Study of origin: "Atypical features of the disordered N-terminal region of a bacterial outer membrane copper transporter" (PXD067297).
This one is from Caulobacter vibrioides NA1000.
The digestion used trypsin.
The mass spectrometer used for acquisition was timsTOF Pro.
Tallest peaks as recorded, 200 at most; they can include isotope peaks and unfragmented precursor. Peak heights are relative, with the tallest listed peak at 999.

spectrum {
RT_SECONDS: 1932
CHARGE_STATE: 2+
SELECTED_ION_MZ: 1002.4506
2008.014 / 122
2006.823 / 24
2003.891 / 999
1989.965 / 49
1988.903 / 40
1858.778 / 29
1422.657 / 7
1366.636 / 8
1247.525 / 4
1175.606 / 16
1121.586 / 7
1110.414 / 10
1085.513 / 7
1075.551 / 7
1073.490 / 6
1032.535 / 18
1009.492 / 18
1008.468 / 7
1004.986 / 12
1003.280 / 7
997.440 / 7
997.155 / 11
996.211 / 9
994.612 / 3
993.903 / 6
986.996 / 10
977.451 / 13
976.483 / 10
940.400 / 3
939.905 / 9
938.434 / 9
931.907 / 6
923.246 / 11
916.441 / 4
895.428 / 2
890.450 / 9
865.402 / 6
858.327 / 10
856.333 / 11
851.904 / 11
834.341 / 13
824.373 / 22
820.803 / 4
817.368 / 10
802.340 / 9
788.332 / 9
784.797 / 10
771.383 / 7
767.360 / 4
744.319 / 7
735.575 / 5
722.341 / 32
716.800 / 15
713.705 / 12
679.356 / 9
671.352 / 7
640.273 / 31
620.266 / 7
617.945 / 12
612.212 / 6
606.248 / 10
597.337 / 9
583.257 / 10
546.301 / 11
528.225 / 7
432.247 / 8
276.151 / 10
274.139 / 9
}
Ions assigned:
- y2, 276.151
- y4, 583.257
- y5, 640.273
- b7, 767.360
- b8, 824.373
- y9, 1008.468
- parent, 2003.891
Leading candidate: LGIC(cam)GEHGGDPASIGFC(cam)EK (60%)
Neutral mass: 2002.887 Da